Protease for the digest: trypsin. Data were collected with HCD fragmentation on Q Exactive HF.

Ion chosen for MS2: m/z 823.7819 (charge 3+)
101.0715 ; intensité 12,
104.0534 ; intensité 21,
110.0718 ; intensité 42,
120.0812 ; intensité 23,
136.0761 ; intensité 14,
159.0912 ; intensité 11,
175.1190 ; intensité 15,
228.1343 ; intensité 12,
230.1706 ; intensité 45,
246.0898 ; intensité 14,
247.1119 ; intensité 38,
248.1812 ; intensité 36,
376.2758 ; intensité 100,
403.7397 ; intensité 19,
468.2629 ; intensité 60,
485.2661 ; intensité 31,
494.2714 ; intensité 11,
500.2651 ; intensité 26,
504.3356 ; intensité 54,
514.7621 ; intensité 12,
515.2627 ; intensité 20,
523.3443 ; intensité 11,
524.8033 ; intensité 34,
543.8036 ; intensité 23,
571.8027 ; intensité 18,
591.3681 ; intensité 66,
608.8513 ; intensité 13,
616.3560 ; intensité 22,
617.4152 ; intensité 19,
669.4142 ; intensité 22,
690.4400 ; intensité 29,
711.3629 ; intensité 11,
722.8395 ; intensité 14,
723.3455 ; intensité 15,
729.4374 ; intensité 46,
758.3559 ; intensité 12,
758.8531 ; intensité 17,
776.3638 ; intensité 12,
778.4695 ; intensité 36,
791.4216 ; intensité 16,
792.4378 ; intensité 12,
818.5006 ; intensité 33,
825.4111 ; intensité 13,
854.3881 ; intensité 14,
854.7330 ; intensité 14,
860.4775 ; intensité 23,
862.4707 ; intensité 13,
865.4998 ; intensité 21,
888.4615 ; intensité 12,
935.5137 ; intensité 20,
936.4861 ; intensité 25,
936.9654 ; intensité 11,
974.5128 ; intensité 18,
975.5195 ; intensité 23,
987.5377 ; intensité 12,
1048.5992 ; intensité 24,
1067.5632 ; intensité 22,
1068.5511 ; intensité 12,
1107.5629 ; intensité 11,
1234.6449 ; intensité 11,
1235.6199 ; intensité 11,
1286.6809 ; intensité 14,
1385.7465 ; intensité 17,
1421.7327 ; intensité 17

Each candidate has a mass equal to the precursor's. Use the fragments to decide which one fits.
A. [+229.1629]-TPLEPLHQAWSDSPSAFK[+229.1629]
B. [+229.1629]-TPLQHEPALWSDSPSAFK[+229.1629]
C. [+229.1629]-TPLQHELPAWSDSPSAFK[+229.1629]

Final answer: C, [+229.1629]-TPLQHELPAWSDSPSAFK[+229.1629]. The number of matched b and y ions is 6 for A, 10 for B and 14 for C.

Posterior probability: 0.98
Fragment matches:
- immonium Q, 101.07
- immonium H, 110.07
- immonium F, 120.08
- immonium W, 159.09
- whole tag, 230.17
- y1, 376.28
- b5++, 403.74
- b6++, 468.26
- y2, 523.34
- b7++, 524.80
- b9++, 608.85
- b4, 669.41
- y11++, 711.36
- y5, 778.47
- y6, 865.50
- b6, 935.51
- b7, 1048.60
- y8, 1067.56
- y9-H2O, 1235.62
- b10-NH3, 1385.75
- y11, 1421.73